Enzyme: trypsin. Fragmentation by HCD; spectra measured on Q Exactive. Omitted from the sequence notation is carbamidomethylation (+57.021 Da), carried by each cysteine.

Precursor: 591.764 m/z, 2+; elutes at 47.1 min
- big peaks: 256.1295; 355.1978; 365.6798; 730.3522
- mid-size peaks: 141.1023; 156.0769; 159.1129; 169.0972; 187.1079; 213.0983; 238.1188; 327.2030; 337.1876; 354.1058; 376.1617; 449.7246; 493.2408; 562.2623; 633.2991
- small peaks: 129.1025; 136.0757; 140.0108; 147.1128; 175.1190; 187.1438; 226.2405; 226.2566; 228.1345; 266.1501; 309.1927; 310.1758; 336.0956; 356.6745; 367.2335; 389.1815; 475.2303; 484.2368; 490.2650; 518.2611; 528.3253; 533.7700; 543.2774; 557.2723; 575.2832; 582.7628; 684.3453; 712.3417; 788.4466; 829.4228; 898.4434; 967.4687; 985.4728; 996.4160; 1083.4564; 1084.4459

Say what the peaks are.
156.0769 is y_1 +H; 213.0983 is y_2 +G; 376.1617 is y_3 +Y; 475.2303 is y_4 +V; 562.2623 is y_5 +S; 633.2991 is y_6 +A; 730.3522 is y_7 +P; 365.6798 is y_7++; 829.4228 is y_8 +V; 996.4160 is y_9 +S(+79.97); 1083.4564 is y_10 +S; 187.1079 is b_2 +VS; 354.1058 is b_3 +S(+79.97); 712.3417 is y_7-H2O; 356.6745 is y_7-H2O++; 898.4434 is y_9-H3PO4; 449.7246 is y_9-H3PO4++; 985.4728 is y_10-H3PO4; 493.2408 is y_10-H3PO4++; 169.0972 is b_2-H2O; 256.1295 is b_3-H3PO4; 336.0956 is b_3-H2O; 355.1978 is b_4-H3PO4; 159.1129 is a_2; 582.7628 is precursor-H2O++; 518.2611 is int PASVY; 575.2832 is int PASVYG; 136.0757 is imm(Y)

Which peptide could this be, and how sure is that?
#1 VSS(+79.97)VPASVYGH [0.99]

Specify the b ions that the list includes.
b2 and b3.

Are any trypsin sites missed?
Missed cleavages: none.